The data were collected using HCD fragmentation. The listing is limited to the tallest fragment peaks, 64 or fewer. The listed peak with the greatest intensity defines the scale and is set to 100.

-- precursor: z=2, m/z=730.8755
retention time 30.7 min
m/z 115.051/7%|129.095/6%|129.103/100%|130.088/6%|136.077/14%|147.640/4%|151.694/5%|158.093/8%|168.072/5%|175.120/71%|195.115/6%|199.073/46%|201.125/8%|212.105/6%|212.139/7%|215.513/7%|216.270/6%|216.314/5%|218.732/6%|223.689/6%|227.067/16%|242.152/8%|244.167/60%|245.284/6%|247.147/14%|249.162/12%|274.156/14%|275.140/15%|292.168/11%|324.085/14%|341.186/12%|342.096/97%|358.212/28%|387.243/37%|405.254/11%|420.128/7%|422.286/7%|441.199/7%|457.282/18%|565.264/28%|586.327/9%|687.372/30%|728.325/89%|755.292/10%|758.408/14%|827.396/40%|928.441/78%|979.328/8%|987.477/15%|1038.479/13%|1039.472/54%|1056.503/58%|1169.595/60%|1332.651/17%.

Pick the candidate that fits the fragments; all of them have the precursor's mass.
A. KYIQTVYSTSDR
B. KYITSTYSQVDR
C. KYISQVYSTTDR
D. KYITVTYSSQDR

Best fit: A

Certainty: near certain, 99%
Labelled peaks: 136.077 (immonium Y) | 158.093 (y1-17) | 175.120 (y1) | 201.125 (int TV) | 242.152 (int IQ) | 274.156 (b2-18) | 275.140 (b2-17) | 292.168 (b2) | 358.212 (b6-18^2+) | 387.243 (b3-18) | 405.254 (b3) | 565.264 (y5) | 728.325 (y6) | 827.396 (y7) | 928.441 (y8) | 1039.472 (y9-17) | 1056.503 (y9) | 1169.595 (y10) | 1332.651 (y11)